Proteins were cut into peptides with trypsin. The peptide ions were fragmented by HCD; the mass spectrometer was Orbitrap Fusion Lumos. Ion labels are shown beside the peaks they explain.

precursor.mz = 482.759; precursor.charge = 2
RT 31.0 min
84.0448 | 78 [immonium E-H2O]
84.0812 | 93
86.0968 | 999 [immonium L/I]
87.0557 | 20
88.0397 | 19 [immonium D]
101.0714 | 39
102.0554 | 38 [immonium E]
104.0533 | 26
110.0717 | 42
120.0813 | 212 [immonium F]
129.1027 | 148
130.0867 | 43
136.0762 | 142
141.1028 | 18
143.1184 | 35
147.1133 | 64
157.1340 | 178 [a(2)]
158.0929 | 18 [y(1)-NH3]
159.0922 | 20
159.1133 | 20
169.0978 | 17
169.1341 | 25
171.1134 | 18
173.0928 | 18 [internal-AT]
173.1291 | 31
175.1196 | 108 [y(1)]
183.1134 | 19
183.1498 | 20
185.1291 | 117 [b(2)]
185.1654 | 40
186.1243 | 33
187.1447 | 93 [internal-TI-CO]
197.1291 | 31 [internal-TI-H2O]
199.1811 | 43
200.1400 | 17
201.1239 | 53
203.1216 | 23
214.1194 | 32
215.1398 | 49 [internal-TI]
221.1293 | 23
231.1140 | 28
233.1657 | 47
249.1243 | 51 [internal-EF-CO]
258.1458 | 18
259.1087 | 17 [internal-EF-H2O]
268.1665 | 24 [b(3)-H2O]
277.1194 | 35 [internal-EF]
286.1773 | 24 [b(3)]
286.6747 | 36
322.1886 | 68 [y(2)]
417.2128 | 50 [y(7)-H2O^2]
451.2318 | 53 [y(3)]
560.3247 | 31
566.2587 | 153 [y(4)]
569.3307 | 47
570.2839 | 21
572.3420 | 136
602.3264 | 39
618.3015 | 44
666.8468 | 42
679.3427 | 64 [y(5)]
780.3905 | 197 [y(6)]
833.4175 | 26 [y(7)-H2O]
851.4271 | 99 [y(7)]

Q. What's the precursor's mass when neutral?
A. The calculation (m/z − 1.00728) × 2 returns 963.503 Da.

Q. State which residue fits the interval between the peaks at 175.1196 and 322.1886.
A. The gap is 147.0690, which matches phenylalanine (F), residue mass 147.0684.

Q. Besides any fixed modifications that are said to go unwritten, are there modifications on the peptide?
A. None to report.

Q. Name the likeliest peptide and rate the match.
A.
  IATIDEFR [0.99]

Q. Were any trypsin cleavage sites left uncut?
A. Missed cleavages: none.

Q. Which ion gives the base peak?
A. The ion observed at m/z 86.0968 is immonium L/I. It represents the immonium ion of leucine or isoleucine.